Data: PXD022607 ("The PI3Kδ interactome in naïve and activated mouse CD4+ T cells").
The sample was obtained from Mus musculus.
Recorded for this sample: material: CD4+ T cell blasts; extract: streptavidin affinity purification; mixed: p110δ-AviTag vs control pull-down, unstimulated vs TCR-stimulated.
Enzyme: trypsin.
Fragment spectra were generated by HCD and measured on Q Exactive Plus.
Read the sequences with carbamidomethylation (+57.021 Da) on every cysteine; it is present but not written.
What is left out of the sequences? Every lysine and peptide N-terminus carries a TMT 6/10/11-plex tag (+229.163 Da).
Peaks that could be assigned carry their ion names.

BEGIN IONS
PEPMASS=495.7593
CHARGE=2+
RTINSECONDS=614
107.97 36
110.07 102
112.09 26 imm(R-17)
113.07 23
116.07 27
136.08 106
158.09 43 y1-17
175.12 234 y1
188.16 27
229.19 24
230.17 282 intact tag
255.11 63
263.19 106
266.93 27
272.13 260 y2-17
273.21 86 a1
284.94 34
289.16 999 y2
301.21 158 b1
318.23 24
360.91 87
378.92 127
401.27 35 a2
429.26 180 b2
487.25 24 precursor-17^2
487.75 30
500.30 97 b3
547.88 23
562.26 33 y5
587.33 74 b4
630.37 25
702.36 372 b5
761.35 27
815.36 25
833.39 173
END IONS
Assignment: AQASDNR [0.99]
Mods: only the fixed ones | Chemical formula: C36[13C]4H68N13[15N]O15 | Calculated mass: 989.5093 Da | Error: -5.3 ppm | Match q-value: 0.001 | Protein match: Phosphatidylinositol 3-kinase regulatory subunit beta (Pik3r2, O08908) | Residues: 542-548 | Organism: Mus musculus | Measured neutral mass: 989.504 Da